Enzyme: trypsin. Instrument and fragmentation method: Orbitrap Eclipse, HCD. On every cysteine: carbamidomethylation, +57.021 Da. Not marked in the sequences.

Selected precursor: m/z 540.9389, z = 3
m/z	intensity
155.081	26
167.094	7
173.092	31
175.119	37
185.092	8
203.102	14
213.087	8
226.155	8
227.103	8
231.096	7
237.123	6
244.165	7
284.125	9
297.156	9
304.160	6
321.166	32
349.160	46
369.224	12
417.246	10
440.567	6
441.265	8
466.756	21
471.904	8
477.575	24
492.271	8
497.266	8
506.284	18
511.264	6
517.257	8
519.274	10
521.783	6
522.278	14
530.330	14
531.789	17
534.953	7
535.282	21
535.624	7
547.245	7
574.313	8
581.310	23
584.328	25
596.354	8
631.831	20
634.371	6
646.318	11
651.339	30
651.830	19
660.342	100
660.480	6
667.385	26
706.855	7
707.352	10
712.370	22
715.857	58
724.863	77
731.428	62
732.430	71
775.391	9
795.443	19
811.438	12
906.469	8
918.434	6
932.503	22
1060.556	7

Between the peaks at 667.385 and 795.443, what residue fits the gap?
The spacing comes out at 128.058. That corresponds to glutamine (Q), residue mass 128.059.

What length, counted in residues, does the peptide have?
A total of 14 residues.

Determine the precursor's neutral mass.
1619.795 Da, i.e. (m/z − 1.00728) × 3.

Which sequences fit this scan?
ATEGTTQHQHLLER, 99%

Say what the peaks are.
155.081 (b2-H2O); 173.092 (b2); 175.119 (y1); 185.092 (int. TT-H2O); 203.102 (int. TT); 213.087 (int. TE-H2O); 231.096 (int. TE); 284.125 (b3-H2O); 304.160 (y2); 417.246 (y3); 440.567 (y11^3); 466.756 (y7^2); 517.257 (y13^3); 521.783 (y8-H2O^2); 522.278 (y8-NH3^2); 530.330 (y4); 581.310 (y9^2); 631.831 (y10^2); 651.339 (y11-H2O^2); 651.830 (y11-NH3^2); 660.342 (y11^2); 667.385 (y5); 715.857 (y12-H2O^2); 724.863 (y12^2); 775.391 (y13^2); 795.443 (y6); 932.503 (y7); 1060.556 (y8)